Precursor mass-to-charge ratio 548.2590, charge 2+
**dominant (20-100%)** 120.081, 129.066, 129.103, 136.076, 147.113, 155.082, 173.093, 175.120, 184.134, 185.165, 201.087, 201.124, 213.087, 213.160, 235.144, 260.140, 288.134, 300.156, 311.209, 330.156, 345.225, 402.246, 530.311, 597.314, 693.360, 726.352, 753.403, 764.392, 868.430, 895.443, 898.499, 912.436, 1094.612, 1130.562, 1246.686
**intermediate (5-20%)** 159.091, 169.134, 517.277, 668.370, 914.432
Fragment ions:
mz,ion
147.113,y1
693.360,y6
764.392,y7
895.443,y8
201.087,b2
129.103,y1-H2O
173.093,a2
120.081,immonium F
Peptide: AEMADFLNGK
Match confidence: 75%

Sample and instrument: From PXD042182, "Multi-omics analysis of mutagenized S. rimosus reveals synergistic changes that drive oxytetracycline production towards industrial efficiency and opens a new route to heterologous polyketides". The sample was obtained from Streptomyces rimosus subsp. rimosus. Conditions of this sample: material: cells. The protease here was trypsin. Measured on Q Exactive HF. Fragment peaks have been charge-reduced to 1+ wherever their charge could be determined.